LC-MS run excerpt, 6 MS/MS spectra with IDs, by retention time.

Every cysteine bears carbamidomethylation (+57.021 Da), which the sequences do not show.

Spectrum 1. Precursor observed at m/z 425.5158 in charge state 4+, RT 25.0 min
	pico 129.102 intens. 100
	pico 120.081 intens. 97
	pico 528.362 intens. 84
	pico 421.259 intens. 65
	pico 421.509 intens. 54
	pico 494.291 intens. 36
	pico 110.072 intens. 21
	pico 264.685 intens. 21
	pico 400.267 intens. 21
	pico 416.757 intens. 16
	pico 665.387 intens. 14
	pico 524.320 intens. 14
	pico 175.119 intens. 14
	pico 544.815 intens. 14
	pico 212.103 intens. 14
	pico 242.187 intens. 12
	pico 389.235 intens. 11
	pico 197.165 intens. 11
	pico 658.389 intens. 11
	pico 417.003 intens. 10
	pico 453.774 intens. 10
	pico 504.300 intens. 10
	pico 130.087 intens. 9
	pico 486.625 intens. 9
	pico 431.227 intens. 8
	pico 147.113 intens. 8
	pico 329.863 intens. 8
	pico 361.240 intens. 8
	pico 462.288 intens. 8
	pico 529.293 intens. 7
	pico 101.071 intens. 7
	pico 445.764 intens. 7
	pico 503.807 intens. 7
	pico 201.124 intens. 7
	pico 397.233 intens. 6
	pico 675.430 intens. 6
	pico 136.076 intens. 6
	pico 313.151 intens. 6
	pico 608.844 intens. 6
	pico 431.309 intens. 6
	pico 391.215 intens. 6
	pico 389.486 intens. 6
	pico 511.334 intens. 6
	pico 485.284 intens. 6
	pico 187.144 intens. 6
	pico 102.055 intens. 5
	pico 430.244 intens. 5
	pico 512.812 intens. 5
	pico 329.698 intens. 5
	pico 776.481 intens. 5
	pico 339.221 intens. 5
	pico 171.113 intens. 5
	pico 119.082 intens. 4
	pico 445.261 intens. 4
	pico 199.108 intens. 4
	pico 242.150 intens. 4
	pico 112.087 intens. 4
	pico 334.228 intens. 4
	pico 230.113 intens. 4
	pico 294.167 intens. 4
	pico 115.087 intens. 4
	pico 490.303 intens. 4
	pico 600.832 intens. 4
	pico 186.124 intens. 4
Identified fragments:
129.10 → y(1)-H2O
120.08 → F immonium
528.36 → y(4)
421.26 → parent-NH3^4
421.51 → parent-NH3^4 13C
494.29 → y(8)^2
264.69 → y(4)^2
665.39 → y(11)^2
524.32 → y(13)^3
544.82 → y(9)^2
212.10 → int. PN
242.19 → b(2)
453.77 → b(8)-NH3^2
504.30 → b(9)-NH3^2
130.09 → y(1)-NH3
486.63 → y(12)^3
147.11 → y(1)
329.86 → y(8)^3
462.29 → b(8)^2
101.07 → Q immonium
445.76 → y(7)^2
503.81 → b(9)-H2O^2
675.43 → y(5)
313.15 → int. TPN
608.84 → y(10)^2
431.31 → y(3)
511.33 → y(4)-NH3
485.28 → y(8)-H2O^2
512.81 → b(9)^2
776.48 → y(6)
171.11 → int. TP-CO
199.11 → int. TP
242.15 → int. LQ
112.09 → R-NH3 immonium
230.11 → int. QT
Proposed peptide: KIKLQTPNTFPKRK - confident, 99%
Protein match: Nucleolar and coiled-body phosphoprotein 1 (NOLC1, Q14978)
Residues the ladder does not order: K12-R13

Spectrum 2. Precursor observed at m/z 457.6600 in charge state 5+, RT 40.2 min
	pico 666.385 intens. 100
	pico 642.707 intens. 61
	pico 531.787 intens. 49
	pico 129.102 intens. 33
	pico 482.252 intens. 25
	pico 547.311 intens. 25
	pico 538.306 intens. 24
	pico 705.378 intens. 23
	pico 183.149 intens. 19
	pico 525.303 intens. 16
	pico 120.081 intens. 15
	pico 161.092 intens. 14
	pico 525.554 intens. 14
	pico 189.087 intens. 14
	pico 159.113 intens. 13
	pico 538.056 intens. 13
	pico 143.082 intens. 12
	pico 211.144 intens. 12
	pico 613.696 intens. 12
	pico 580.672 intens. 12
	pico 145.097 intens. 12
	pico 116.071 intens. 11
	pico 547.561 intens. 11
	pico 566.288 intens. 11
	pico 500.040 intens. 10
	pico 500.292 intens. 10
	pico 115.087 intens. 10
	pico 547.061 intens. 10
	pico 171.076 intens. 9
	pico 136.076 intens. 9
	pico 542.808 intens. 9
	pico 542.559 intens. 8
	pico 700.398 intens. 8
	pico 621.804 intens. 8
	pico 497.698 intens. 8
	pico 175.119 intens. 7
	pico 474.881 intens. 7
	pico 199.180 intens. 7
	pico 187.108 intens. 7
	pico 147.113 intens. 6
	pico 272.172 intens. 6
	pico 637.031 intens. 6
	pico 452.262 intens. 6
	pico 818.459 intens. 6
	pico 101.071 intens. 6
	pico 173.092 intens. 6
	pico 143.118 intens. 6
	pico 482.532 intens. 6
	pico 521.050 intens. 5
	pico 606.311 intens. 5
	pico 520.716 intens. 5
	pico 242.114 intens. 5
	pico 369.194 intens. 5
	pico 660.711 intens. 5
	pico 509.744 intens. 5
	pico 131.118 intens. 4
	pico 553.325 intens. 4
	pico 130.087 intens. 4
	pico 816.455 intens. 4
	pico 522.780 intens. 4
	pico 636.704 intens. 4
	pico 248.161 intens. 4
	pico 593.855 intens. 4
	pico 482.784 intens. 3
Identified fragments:
666.39 → y(17)^3
642.71 → y(16)^3
120.08 → F immonium
159.11 → a(2)
613.70 → y(15)^3
580.67 → y(14)^3
175.12 → y(1)
187.11 → b(2)
272.17 → y(2)
101.07 → Q immonium
Proposed peptide: VSTASVGRFQERLPKEKVPR - probable, 90%
Protein match: Ribosome biogenesis regulatory protein homolog (RRS1, Q15050)
Residues the ladder does not order: V1-S2, G7-V18

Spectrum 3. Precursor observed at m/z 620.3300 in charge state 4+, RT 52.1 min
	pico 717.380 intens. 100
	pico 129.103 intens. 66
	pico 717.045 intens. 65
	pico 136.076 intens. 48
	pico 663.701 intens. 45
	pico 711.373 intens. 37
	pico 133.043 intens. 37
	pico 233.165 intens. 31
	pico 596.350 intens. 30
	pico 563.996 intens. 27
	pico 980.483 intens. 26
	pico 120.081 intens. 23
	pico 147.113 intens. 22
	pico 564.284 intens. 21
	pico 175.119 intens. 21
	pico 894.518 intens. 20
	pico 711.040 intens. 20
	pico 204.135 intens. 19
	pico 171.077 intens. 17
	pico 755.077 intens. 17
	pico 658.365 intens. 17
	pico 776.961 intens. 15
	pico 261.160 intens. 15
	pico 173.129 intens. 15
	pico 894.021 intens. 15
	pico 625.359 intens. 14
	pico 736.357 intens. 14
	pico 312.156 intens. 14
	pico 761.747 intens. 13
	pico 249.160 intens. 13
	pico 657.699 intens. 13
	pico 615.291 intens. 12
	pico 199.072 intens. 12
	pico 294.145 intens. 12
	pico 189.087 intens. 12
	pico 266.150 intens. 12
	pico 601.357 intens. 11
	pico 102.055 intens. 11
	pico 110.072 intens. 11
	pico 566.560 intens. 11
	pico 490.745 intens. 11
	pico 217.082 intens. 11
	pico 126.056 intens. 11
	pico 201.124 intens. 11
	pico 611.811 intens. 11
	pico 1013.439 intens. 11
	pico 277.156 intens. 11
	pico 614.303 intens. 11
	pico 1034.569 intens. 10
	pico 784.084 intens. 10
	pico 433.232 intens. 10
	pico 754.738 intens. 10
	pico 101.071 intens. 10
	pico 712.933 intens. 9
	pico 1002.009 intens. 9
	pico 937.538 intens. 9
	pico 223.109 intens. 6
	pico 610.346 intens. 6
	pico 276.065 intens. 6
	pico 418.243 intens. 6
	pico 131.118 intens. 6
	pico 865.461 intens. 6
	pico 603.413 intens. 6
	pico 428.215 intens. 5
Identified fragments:
717.38 → y(18)^3 13C
129.10 → y(1)-H2O
717.05 → y(18)^3
663.70 → y(17)^3
133.04 → C(cam) immonium
596.35 → y(15)^3
564.00 → y(14)^3
147.11 → y(1)
894.52 → y(15)^2 13C
755.08 → y(19)^3 13C
776.96 → y(13)^2
894.02 → y(15)^2
625.36 → y(16)^3
312.16 → b(3)-H2O
199.07 → b(2)-H2O
189.09 → a(2)
102.06 → a(1)
110.07 → H immonium
217.08 → b(2)
754.74 → y(19)^3
101.07 → Q immonium
712.93 → y(12)^2
937.54 → y(16)^2
Proposed peptide: ESLCDSPHQNLSRPLLENKLK - probable, 90%
Protein match: U2 snRNP-associated SURP motif-containing protein (U2SURP, O15042)
Residues the ladder does not order: E1-S2, N10-L20

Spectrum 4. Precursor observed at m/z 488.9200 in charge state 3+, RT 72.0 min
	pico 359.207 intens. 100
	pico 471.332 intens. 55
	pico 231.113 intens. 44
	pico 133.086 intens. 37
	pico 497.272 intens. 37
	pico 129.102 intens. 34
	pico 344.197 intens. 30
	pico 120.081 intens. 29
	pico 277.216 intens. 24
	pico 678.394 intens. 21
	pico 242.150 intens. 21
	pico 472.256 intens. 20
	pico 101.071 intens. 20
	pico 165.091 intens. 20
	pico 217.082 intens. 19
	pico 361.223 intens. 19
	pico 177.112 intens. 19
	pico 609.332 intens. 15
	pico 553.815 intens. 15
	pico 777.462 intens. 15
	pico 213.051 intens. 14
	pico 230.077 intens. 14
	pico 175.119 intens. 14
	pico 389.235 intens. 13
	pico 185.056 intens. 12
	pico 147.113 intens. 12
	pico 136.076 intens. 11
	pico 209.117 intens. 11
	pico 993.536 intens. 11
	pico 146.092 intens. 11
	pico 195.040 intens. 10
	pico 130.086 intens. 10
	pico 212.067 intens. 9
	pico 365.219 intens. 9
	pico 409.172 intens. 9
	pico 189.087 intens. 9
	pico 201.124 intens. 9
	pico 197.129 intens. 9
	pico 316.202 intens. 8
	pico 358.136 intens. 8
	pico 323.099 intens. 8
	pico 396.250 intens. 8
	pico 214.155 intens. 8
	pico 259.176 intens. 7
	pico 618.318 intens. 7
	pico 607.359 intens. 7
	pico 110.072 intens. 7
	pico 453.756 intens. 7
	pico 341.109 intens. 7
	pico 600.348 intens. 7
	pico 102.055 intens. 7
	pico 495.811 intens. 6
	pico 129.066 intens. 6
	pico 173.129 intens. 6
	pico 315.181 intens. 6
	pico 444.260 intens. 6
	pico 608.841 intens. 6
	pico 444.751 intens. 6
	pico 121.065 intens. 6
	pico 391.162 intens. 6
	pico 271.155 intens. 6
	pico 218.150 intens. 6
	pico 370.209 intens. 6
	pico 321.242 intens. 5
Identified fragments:
497.27 → y(9)^2
129.10 → y(1)-H2O
120.08 → F immonium
678.39 → y(6)
101.07 → Q immonium
609.33 → y(11)-NH3^2
553.82 → y(10)^2
777.46 → y(7)
213.05 → b(2)-NH3
230.08 → b(2)
389.24 → y(7)^2
147.11 → y(1)
993.54 → y(9)
130.09 → y(1)-NH3
212.07 → b(2)-H2O
365.22 → y(3)
201.12 → y(2)-NH3
358.14 → b(3)
607.36 → y(5)
453.76 → y(8)^2
341.11 → b(3)-NH3
102.06 → E immonium
608.84 → y(11)-H2O^2
444.75 → y(8)-H2O^2
218.15 → y(2)
Proposed peptide: DNQLSEVANKFAK at M+1 - probable, 90%
Protein match: Nucleolar and coiled-body phosphoprotein 1 (NOLC1, Q14978)
Residues the ladder does not order: D1-N2, N9-K10

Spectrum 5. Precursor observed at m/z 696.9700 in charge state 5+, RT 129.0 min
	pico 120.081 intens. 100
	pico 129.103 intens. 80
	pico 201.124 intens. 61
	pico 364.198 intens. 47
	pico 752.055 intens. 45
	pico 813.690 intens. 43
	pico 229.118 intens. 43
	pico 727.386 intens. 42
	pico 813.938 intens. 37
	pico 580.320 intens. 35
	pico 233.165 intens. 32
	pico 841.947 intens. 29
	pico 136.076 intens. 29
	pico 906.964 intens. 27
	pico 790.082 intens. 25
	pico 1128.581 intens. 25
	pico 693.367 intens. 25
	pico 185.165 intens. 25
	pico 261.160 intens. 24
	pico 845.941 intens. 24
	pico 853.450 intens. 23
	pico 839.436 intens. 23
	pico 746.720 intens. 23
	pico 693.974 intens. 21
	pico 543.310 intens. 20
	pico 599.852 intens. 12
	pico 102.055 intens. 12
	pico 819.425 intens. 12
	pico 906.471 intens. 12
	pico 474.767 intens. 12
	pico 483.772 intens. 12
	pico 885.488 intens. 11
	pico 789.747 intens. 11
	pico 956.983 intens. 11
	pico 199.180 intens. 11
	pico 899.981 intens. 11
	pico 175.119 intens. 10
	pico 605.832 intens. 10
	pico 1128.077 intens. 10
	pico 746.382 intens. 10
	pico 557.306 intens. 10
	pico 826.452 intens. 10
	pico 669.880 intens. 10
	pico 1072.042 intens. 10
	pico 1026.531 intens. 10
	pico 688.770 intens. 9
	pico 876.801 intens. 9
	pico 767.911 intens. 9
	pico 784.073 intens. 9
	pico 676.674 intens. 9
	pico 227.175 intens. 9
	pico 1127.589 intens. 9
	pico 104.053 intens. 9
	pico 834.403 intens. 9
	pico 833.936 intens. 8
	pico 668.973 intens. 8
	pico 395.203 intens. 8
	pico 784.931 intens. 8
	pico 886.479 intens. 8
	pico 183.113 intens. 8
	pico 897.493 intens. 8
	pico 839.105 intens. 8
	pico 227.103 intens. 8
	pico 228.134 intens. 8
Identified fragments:
120.08 → F immonium
201.12 → a(2)
364.20 → y(6)^2
229.12 → b(2)
727.39 → y(6)
580.32 → y(5)
233.17 → int. LF-CO
841.95 → y(15)^2
136.08 → Y immonium
790.08 → y(22)^3
1128.58 → y(21)^2 13C
693.37 → parent-H2O^5
261.16 → int. LF
853.45 → b(8)
839.44 → y(23)^3 13C
102.06 → E immonium
906.47 → y(16)^2
474.77 → b(9)-H2O^2
483.77 → b(9)^2
956.98 → y(17)^2
899.98 → b(17)^2
175.12 → y(1)
605.83 → y(11)^2
1128.08 → y(21)^2
557.31 → b(10)^2
826.45 → y(7)
669.88 → y(12)^2
1072.04 → b(20)^2
1026.53 → y(9)
876.80 → y(24)^3
676.67 → y(18)^3
1127.59 → b(21)-NH3^2
395.20 → y(3)
784.93 → b(15)^2
897.49 → y(8)
839.11 → y(23)^3
228.13 → int. IGG
Proposed peptide: VEADRPGKLFIGGLN(+0.98)TETNEKALEAVFGKYGR - probable, 95%
Protein match: RNA-binding motif protein, X chromosome (RBMX, P38159)
Residues the ladder does not order: V1-E2, A3-K8, G12-L14, T18-E20, A22-L23, G28-K29, Y30-G31

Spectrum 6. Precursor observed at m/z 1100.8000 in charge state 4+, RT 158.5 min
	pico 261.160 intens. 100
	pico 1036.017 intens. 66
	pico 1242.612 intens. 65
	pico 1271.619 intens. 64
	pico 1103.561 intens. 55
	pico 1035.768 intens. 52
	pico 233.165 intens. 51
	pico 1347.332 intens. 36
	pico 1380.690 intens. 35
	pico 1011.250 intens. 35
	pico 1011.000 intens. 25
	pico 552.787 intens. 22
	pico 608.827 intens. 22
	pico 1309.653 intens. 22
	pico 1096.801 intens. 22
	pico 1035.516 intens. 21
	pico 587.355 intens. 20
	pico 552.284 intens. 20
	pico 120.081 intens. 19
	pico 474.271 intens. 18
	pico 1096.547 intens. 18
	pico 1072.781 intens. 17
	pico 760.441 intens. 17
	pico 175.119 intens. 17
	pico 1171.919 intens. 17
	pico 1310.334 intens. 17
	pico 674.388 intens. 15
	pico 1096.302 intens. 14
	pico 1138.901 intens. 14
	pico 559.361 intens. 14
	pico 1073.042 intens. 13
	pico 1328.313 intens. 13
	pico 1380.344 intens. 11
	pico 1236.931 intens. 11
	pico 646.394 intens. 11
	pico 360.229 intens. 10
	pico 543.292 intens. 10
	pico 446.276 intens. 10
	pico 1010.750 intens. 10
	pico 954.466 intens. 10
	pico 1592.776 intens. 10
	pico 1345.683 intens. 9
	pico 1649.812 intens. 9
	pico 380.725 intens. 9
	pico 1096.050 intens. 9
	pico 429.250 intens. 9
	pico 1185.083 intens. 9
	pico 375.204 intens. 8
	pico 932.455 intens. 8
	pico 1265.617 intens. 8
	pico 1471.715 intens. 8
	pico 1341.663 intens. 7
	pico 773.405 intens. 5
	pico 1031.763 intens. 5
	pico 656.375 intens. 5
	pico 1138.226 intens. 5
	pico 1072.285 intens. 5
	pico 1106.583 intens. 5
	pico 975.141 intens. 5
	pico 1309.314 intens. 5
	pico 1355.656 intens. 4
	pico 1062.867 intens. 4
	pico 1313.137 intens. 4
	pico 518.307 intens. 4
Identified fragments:
261.16 → b(2)
1036.02 → y(37)^4 13C2
1242.61 → y(32)^3
1271.62 → y(33)^3
1103.56 → y(9)
1035.77 → y(37)^4 13C
233.17 → a(2)
1347.33 → y(36)^3
1380.69 → y(37)^3 13C
1011.25 → y(36)^4 13C2
1011.00 → y(36)^4 13C
552.79 → y(9)^2 13C
608.83 → y(10)^2
1309.65 → y(34)^3 13C
1096.80 → parent-NH3^4 13C2
1035.52 → y(37)^4
587.36 → b(6)
552.28 → y(9)^2
120.08 → F immonium
474.27 → b(5)
1096.55 → parent-NH3^4 13C
760.44 → y(6)
175.12 → y(1)
1171.92 → y(30)^3
674.39 → b(7)
1096.30 → parent-NH3^4
559.36 → a(6)
1328.31 → b(36)^3
1380.34 → y(37)^3
646.39 → y(5)
360.23 → b(3)
446.28 → a(5)
1010.75 → y(36)^4
1345.68 → y(11)
1649.81 → y(28)-NH3^2
380.73 → y(6)^2
1096.05 → parent-H2O^4
773.41 → y(13)^2
656.38 → b(7)-H2O
1138.23 → y(29)^3
1072.29 → y(38)^4
1309.31 → y(34)^3
1062.87 → y(27)^3
518.31 → y(4)
Proposed peptide: IFVGGLSPDTPEEKIREYFGGFGEVESIELPMDNKTNKR at M+1 - probable, 90%
Protein match: Heterogeneous nuclear ribonucleoprotein D0 (HNRNPD, Q14103)
Residues the ladder does not order: P8-D9, P11-E12, E13-E26, S27-I28, P31-D33, N37-K38

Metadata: The sample was taken from Homo sapiens. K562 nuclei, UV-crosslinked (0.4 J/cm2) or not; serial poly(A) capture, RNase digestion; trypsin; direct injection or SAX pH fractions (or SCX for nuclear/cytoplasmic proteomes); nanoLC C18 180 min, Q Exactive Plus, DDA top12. Conditions of this sample: strain: K562; material: nuclear fraction; extract: total protein; method: nanoLC-MS/MS Q Exactive Plus, data-dependent; fraction: unfractionated. Proteins were cut into peptides with trypsin. Precursors were fragmented using HCD.